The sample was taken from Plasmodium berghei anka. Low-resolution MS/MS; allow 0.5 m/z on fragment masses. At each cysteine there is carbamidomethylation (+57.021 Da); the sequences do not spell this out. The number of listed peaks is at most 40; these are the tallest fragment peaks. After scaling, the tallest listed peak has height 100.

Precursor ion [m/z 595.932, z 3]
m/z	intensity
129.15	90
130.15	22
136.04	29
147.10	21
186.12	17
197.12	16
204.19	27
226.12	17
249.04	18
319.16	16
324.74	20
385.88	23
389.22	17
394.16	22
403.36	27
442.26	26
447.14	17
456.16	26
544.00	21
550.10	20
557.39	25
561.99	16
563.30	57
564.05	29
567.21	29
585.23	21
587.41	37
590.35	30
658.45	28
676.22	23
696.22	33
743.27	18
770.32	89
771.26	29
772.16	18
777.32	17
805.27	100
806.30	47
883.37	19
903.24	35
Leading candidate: LRSYS[Phospho]SEIGQEHDGK (prob. 0.40); LRS[Phospho]YSSEIGQEHDGK (prob. 0.35); LRSYSS[Phospho]EIGQEHDGK (prob. 0.25)
These differ only in where the modification sits.
Precursor neutral mass: 1784.774 Da
Matched peaks for the leading candidate: 805.27 b_7-H3PO4, 129.15 y_1-H2O, 770.32 y_7, 563.30 p-H3PO4^3, 806.30 b_7-H3PO4 13C, 903.24 b_7, 771.26 y_7 13C, 567.21 y_5-H2O, 136.04 imm(Y), 403.36 b_7-H3PO4^2, 204.19 y_2, 442.26 y_8^2, 456.16 y_4, 385.88 y_7^2, 676.22 b_6-H3PO4, 147.10 y_1, 585.23 y_5, 550.10 y_10^2, 883.37 y_8, 186.12 y_2-H2O, 319.16 y_3